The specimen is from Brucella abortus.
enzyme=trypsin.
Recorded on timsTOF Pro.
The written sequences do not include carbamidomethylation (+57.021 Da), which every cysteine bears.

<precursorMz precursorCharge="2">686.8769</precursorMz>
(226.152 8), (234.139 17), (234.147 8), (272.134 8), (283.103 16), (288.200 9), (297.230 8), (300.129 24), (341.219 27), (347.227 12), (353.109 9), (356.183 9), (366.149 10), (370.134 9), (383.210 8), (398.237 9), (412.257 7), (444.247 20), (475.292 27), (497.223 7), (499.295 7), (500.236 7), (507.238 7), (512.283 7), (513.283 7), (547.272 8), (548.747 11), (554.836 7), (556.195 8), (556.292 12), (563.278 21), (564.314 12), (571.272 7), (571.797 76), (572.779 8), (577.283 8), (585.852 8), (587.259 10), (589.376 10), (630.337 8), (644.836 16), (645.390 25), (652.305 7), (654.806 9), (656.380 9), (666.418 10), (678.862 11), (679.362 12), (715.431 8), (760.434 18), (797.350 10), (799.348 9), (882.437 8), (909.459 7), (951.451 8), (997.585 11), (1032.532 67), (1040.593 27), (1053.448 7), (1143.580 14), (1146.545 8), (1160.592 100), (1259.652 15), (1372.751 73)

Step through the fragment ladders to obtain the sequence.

A precursor at m/z 686.8769 with charge 2+ means a neutral mass of 1371.739 Da.

y fragments, read from the C-terminus, starting with one water and one proton (19.018):
y2 234.147: +215.129 = a gap that could be K + S
y3 347.227: +113.080 = L/I
y4 475.292: +128.065 = Q
y6 645.390: +170.098 = a gap that could be A + V, or G + L/I
y7 760.434: +115.044 = D
y(n) 1032.532: +272.098 = a gap, not read here
y(n) 1160.592: +128.060 = Q
y(n) 1259.652: +99.060 = V
The whole peptide (MH+) lies 113.09 above the last y ion, matching L/I

b series (read from the N-terminus; start 1.007, a proton):
b(n) 341.219: +340.212 = a gap, not read here
b(n) 398.237: +57.018 = G
b(n) 512.283: +114.046 = N

Across the two ladders, b 512.283 to the complement of y 760.434: 101.04 = T

Partial sequence: LVQGNTD(170.098 Da)QL(215.129 Da). L is written for L/I.

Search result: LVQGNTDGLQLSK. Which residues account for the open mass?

170.098: GL, 170.106 by calculation
215.129: SK, 215.127 by calculation
Calculated mass 1371.736 Da; observed 1371.739 Da.

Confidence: very high
Labelled peaks:
y2	234.15
int QGN	300.13
b3	341.22
y3	347.23
b4	398.24
int GLQL	412.26
y4	475.29
b5	512.28
y11-H2O^2	571.80
y12^2	630.34
y6	645.39
y7	760.43
y10	1032.53
y11-NH3	1143.58
y11	1160.59
y12	1259.65
parent	1372.75